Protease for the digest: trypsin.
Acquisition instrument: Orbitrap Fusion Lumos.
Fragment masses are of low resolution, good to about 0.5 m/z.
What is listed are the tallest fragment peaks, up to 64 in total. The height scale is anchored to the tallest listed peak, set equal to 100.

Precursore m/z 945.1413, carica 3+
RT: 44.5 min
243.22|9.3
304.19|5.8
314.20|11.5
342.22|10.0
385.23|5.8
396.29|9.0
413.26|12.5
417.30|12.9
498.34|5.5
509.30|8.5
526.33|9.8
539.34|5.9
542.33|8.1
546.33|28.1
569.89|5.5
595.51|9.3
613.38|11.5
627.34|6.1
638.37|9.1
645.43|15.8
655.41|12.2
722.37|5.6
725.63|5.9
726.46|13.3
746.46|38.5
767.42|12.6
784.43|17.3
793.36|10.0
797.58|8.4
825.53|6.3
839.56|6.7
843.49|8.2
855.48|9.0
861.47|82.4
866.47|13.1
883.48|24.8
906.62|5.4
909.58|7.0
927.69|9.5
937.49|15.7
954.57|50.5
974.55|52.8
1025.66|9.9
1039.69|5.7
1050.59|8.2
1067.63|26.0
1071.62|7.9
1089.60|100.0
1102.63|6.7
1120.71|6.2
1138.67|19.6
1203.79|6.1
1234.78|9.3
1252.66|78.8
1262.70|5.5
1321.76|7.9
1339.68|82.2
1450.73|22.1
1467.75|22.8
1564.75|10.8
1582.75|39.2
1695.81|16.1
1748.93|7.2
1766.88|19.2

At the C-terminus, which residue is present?
It is arginine (R).

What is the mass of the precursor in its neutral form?
2832.402 Da, i.e. (m/z − 1.00728) × 3.

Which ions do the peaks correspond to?
304.19 → y2 +ER
417.30 → y3 +L
546.33 → y4 +E
645.43 → y5 +V
746.46 → y6 +T
861.47 → y7 +D
974.55 → y8 +I
1089.60 → y9 +D
1252.66 → y10 +Y
1339.68 → y11 +S
1467.75 → y12 +Q
1582.75 → y13 +D
1695.81 → y14 +L
1766.88 → y15 +A
1025.66 → y18++ +VAI
243.22 → b3 +AGN
342.22 → b4 +V
413.26 → b5 +A
526.33 → b6 +L
655.41 → b7 +E
784.43 → b8 +E
883.48 → b9 +V
954.57 → b10 +A
1067.63 → b11 +I
1138.67 → b12 +A
569.89 → b12++
843.49 → y7-H2O
1071.62 → y9-H2O
1450.73 → y12-NH3
839.56 → y14-H2O++
1748.93 → y15-H2O
396.29 → b5-NH3
509.30 → b6-NH3
638.37 → b7-NH3
767.42 → b8-NH3
866.47 → b9-NH3
937.49 → b10-NH3
1050.59 → b11-NH3
1120.71 → b12-H2O
314.20 → a4
385.23 → a5
498.34 → a6
855.48 → a9
1039.69 → a11
1564.75 → y13-H2O or b16-NH3

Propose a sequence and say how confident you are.
AGNVALEEVAIALDQSYDIDTVELER (prob. 99%)

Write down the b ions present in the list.
b3, b4, b5, b6, b7, b8, b9, b10, b11 and b12.

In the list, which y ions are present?
y2, y3, y4, y5, y6, y7, y8, y9, y10, y11, y12, y13, y14, y15 and y18.

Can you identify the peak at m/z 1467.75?
Peak at m/z 1467.75, assigned y12: the last 12 residues (QSYDIDTVELER), charge 1+.

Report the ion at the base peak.
Ion y9 is the peak at m/z 1089.60: the last 9 residues (DIDTVELER), charge 1+.